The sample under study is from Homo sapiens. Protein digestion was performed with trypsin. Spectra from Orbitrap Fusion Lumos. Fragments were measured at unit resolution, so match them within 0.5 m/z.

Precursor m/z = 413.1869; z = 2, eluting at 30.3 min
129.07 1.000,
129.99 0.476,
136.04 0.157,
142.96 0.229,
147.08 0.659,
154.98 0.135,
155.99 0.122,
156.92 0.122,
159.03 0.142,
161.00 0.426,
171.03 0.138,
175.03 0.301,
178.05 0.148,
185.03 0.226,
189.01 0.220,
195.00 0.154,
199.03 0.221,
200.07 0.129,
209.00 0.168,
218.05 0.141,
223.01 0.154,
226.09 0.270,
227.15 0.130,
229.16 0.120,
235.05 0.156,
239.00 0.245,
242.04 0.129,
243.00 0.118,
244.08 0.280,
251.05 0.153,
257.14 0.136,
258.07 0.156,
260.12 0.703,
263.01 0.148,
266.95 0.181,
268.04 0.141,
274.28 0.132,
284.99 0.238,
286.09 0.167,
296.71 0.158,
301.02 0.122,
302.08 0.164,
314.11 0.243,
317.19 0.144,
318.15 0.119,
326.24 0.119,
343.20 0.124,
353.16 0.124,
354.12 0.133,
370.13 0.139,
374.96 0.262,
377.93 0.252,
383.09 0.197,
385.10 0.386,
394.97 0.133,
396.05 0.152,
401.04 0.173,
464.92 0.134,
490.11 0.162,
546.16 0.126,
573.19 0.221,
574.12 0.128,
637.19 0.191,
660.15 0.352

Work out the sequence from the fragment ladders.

With a charge of 2+, the precursor at m/z 413.1869 amounts to 824.359 Da as a neutral molecule.

y series, C-terminal residue first, counted from water plus a proton (19.018):
y1 147.08: +128.06 = K/Q
y2 260.12: +113.04 = L/I
y4 490.11: +229.99 = possibly D + D, or E + T, or M + V
y5 637.19: +147.08 = a mass that would fit F, or M(+15.99)
Gap between the last y ion and the whole peptide (MH+): 188.18 = possibly G + M, or S + T

Result: {188.18}{147.08}{229.99}L(K/Q), incomplete where a mass is shown. Leu and Ile weigh the same, so both are written L.

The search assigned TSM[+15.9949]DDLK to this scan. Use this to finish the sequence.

TS weighs 188.080, for the gap of 188.18.
M[+15.9949] weighs 147.035, for the gap of 147.08.
DD weighs 230.054, for the gap of 229.99.
Peptide mass: 824.359 Da (calculated).

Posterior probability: 99%
Peak identities: 147.08 -> y1; 260.12 -> y2; 490.11 -> y4; 637.19 -> y5; 189.01 -> b2; 129.07 -> y1-H2O; 171.03 -> b2-H2O; 161.00 -> a2